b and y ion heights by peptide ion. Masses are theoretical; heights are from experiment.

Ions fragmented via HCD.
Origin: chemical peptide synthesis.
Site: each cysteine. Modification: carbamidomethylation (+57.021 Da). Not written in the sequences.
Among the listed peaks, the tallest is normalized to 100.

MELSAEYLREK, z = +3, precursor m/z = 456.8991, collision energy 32
picco 147.113: 18 y1
picco 261.090: 84 b2
picco 273.174: 3 y4^2
picco 276.155: 6 y2
picco 354.706: 21 y5^2
picco 374.174: 5 b3
picco 419.227: 19 y6^2
picco 432.257: 35 y3
picco 454.745: 46 y7^2
picco 461.206: 1 b4
picco 498.261: 100 y8^2
picco 532.244: 1 b5
picco 545.341: 54 y4
picco 554.803: 53 y9^2
picco 619.325: 24 y10^2
picco 661.286: 1 b6
picco 708.404: 85 y5
picco 837.446: 59 y6
picco 908.484: 50 y7
picco 995.516: 74 y8
picco 1108.600: 2 y9

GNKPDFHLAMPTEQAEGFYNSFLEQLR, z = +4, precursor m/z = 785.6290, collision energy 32
picco 172.072: 4 b2
picco 175.119: 29 y1
picco 288.203: 17 y2
picco 329.698: 5 y5^2
picco 398.690: 11 b7^2
picco 416.262: 37 y3
picco 455.233: 11 b8^2
picco 480.231: 5 b13^3
picco 490.751: 26 b9^2
picco 512.246: 8 b5
picco 545.304: 73 y4
picco 546.596: 5 b15^3
picco 556.271: 30 b10^2
picco 655.322: 21 b12^2
picco 658.388: 100 y5
picco 719.843: 32 b13^2
picco 783.872: 52 b14^2
picco 796.374: 10 b7
picco 805.457: 58 y6
picco 819.391: 35 b15^2
picco 883.912: 14 b16^2
picco 892.489: 74 y7
picco 909.458: 8 b8
picco 912.423: 46 b17^2
picco 980.495: 16 b9
picco 985.957: 30 b18^2
picco 1006.532: 94 y8
picco 1067.489: 7 b19^2
picco 1111.535: 46 b10
picco 1168.026: 4 b21^2
picco 1169.595: 56 y9
picco 1316.663: 10 y10
picco 1373.685: 27 y11
picco 1502.727: 7 y12

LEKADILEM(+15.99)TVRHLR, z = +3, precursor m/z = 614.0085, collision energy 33
picco 175.119: 44 y1
picco 243.134: 30 b2
picco 288.203: 4 y2
picco 371.229: 3 b3
picco 391.243: 3 y6^2
picco 425.262: 6 y3
picco 442.266: 12 b4
picco 464.761: 6 y7^2
picco 557.293: 8 b5
picco 585.824: 22 y9^2
picco 642.366: 29 y10^2
picco 670.377: 3 b6
picco 699.880: 41 y11^2
picco 735.398: 100 y12^2
picco 799.446: 48 y13^2
picco 863.967: 13 y14^2
picco 912.504: 3 b8

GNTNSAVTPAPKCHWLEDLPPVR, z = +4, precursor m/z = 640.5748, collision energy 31
picco 172.072: 42 b2
picco 175.119: 13 y1
picco 234.650: 17 y4^2
picco 273.119: 24 b3
picco 371.240: 15 y3
picco 468.293: 100 y4
picco 474.194: 4 b5
picco 517.270: 3 y12^3
picco 549.621: 11 y13^3
picco 562.809: 3 y9^2
picco 581.377: 46 y5
picco 605.651: 39 y15^3
picco 631.338: 9 y10^2
picco 639.333: 31 y16^3
picco 672.356: 12 y17^3
picco 696.035: 15 y18^3
picco 696.404: 34 y6
picco 711.353: 5 y11^2
picco 718.341: 4 b14^2
picco 725.046: 17 y19^3
picco 763.060: 7 y20^3
picco 775.401: 6 y12^2
picco 796.742: 5 y21^3
picco 823.927: 64 y13^2
picco 825.446: 56 y7
picco 859.446: 17 y14^2
picco 907.972: 92 y15^2
picco 938.531: 27 y8
picco 958.496: 42 y16^2
picco 1008.030: 10 y17^2
picco 1043.549: 4 y18^2
picco 1124.610: 9 y9

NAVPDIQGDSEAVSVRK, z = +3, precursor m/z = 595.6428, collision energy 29
picco 147.113: 1 y1
picco 186.087: 17 b2
picco 285.156: 23 b3
picco 294.695: 1 y5^2
picco 303.214: 1 y2
picco 330.214: 1 y6^2
picco 402.282: 1 y3
picco 489.314: 6 y4
picco 524.275: 1 y10^2
picco 588.304: 2 y11^2
picco 644.846: 9 y12^2
picco 659.420: 3 y6
picco 702.360: 5 y13^2
picco 750.886: 100 y14^2
picco 788.462: 2 y7
picco 800.420: 10 y15^2
picco 875.495: 5 y8
picco 990.521: 2 y9
picco 1047.543: 11 y10
picco 1175.601: 6 y11
picco 1288.686: 1 y12
picco 1403.713: 1 y13

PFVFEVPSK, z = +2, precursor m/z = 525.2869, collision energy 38
picco 147.113: 13 y1
picco 234.145: 14 y2
picco 245.128: 49 b2
picco 331.198: 100 y3
picco 344.197: 12 b3
picco 430.266: 15 y4
picco 491.265: 2 b4
picco 559.309: 5 y5
picco 620.308: 6 b5
picco 706.377: 16 y6
picco 719.376: 2 b6
picco 805.445: 15 y7
picco 952.514: 8 y8

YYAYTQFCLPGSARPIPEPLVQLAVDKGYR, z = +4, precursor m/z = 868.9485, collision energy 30
picco 175.119: 6 y1
picco 262.153: 1 y4^2
picco 327.134: 63 b2
picco 369.201: 1 y6^2
picco 395.204: 5 y3
picco 398.171: 44 b3
picco 404.719: 3 y7^2
picco 461.261: 5 y8^2
picco 523.299: 37 y4
picco 525.291: 5 y9^2
picco 561.234: 2 b4
picco 574.825: 6 y10^2
picco 638.326: 11 y5
picco 662.282: 2 b5
picco 679.893: 13 y12^2
picco 722.739: 1 y20^3
picco 737.394: 14 y6
picco 755.090: 14 y21^3
picco 790.341: 1 b6
picco 792.785: 2 y22^3
picco 792.941: 5 y14^2
picco 808.431: 32 y7
picco 846.128: 5 y23^3
picco 895.151: 8 y24^3
picco 921.515: 18 y8
picco 937.409: 1 b7
picco 937.837: 1 y25^3
picco 971.520: 2 y26^3
picco 1011.578: 2 y18^2
picco 1025.874: 1 y27^3
picco 1026.863: 1 b27^3
picco 1049.553: 21 y28^3
picco 1049.574: 21 y9
picco 1055.094: 2 y19^2
picco 1058.004: 1 b18^2
picco 1083.605: 5 y20^2
picco 1132.131: 100 y21^2
picco 1148.642: 8 y10
picco 1188.674: 18 y22^2
picco 1261.726: 3 y11
picco 1268.689: 18 y23^2
picco 1342.223: 15 y24^2
picco 1358.779: 8 y12
picco 1406.252: 2 y25^2
picco 1456.776: 2 y26^2
picco 1584.874: 2 y14

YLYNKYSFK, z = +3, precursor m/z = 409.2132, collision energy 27
picco 147.113: 13 y1
picco 272.642: 1 y4^2
picco 277.155: 15 b2
picco 294.181: 7 y2
picco 336.689: 2 y5^2
picco 341.682: 1 b5^2
picco 381.213: 16 y3
picco 393.711: 16 y6^2
picco 440.218: 1 b3
picco 466.729: 17 b7^2
picco 475.243: 100 y7^2
picco 531.785: 60 y8^2
picco 544.277: 23 y4
picco 554.261: 1 b4
picco 672.372: 21 y5
picco 682.356: 2 b5
picco 786.414: 37 y6
picco 932.451: 2 b7
picco 949.478: 11 y7

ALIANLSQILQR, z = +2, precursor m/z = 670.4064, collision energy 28
picco 175.119: 40 y1
picco 185.128: 68 b2
picco 298.213: 60 b3
picco 303.178: 35 y2
picco 369.250: 26 b4
picco 416.262: 44 y3
picco 483.293: 12 b5
picco 529.346: 18 y4
picco 657.404: 24 y5
picco 744.436: 100 y6
picco 857.520: 38 y7
picco 971.563: 79 y8
picco 1042.600: 97 y9
picco 1155.684: 26 y10
picco 1165.694: 28 b11

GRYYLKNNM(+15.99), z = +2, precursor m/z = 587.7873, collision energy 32
picco 166.053: 30 y1
picco 214.130: 14 b2
picco 280.096: 33 y2
picco 377.193: 7 b3
picco 391.221: 3 b6^2
picco 394.139: 14 y3
picco 448.243: 30 b7^2
picco 505.264: 29 b8^2
picco 522.234: 16 y4
picco 540.257: 36 b4
picco 635.318: 9 y5
picco 653.341: 90 b5
picco 781.436: 100 b6
picco 798.381: 2 y6
picco 895.478: 39 b7
picco 961.445: 4 y7
picco 1009.521: 19 b8

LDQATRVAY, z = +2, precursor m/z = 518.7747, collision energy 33
picco 182.081: 100 y1
picco 229.118: 7 b2
picco 253.118: 2 y2
picco 343.185: 3 b6^2
picco 357.177: 2 b3
picco 508.288: 2 y4
picco 609.336: 12 y5
picco 680.373: 19 y6
picco 685.363: 5 b6
picco 784.431: 3 b7
picco 808.431: 16 y7
picco 923.458: 14 y8